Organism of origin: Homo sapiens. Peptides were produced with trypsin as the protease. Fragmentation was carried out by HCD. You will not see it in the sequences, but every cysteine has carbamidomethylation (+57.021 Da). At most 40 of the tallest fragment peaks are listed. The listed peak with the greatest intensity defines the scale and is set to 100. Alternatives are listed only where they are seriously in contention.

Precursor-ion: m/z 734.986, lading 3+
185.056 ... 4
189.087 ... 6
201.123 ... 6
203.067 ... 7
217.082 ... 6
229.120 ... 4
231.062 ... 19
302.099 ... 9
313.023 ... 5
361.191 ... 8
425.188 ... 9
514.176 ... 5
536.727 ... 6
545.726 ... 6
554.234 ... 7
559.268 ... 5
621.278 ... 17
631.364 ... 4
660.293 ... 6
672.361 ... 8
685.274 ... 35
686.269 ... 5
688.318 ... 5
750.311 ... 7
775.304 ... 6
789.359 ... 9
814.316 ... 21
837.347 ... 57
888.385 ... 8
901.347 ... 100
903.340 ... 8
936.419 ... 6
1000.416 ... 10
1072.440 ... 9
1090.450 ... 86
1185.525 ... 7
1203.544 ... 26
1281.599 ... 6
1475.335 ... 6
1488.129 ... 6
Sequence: DDATEKDLSDLVSEMEMM(ox)K
ID confidence: 50%
Runners-up: DDATEKDLSDLVSEMEM(ox)MK (50%)
The fragments leave the site open.
From protein: Fibroblast growth factor receptor 2 (FGFR2, P21802); Protein's organism: Homo sapiens; Precursor neutral mass: 2201.936 Da
Interpreted peaks for the leading candidate: 425.188 is y3, 554.234 is y4, 685.274 is y5, 814.316 is y6, 901.347 is y7, 1000.416 is y8, 231.062 is b2, 302.099 is b3, 660.293 is b6, 775.304 is b7, 888.385 is b8, 1090.450 is b10, 545.726 is b10²⁺, 1203.544 is b11, 361.191 is y3-CH4SO, 621.278 is y5-CH4SO, 837.347 is y7-CH4SO, 936.419 is y8-CH4SO, 514.176 is b5-H2O, 1072.440 is b10-H2O, 536.727 is b10-H2O²⁺, 1185.525 is b11-H2O, 203.067 is a2, 189.087 is SE-CO internal, 201.123 is LS internal, 217.082 is SE internal, 229.120 is DL internal